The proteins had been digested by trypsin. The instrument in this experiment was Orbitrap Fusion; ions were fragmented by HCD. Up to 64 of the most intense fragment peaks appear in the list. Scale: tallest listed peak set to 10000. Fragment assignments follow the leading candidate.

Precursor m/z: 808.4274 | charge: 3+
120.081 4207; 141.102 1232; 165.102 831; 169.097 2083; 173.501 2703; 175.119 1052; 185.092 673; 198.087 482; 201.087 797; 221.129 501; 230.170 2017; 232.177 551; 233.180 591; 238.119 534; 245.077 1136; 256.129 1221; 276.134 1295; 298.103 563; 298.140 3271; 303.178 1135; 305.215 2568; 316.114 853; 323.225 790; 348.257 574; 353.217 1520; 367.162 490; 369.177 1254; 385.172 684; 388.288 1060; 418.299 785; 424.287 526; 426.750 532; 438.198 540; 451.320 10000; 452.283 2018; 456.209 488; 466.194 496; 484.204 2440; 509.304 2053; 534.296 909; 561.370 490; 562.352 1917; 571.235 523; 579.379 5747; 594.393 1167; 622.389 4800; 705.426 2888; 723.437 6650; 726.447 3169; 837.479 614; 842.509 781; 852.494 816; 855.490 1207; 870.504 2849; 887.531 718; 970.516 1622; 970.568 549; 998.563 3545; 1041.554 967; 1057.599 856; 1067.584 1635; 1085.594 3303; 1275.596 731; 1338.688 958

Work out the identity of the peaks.
120.08,immonium F
141.10,internal PA-CO
169.10,internal PA
185.09,internal SP
201.09,internal AE
238.12,internal SPA-H2O
245.08,internal DE
256.13,internal SPA
276.13,internal FQ
298.10,internal EAD-H2O
298.14,internal PAE
305.22,tag ion
316.11,internal EAD
369.18,internal PAEA
385.17,internal SPAE
424.29,a1
451.32,y1
452.28,b1
484.20,internal PAEAD
509.30,b2
561.37,y2-H2O
562.35,y2-NH3
579.38,y2
594.39,a3
622.39,b3
705.43,b4-H2O
723.44,b4
726.45,y3
837.48,y4-H2O
842.51,a5
852.49,b5-H2O
855.49,y4
870.50,b5
970.52,y5
970.57,a6
998.56,b6
1041.55,y6
1057.60,a7
1067.58,b7-H2O
1085.59,b7
1338.69,y9

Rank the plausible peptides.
{"[+304.2071]-FGLTFQSPAEADEFQK[+304.2071]": "confident, 99%"}

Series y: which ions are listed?
y1, y2, y3, y4, y5, y6 and y9.

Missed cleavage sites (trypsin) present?
Missed sites: 0.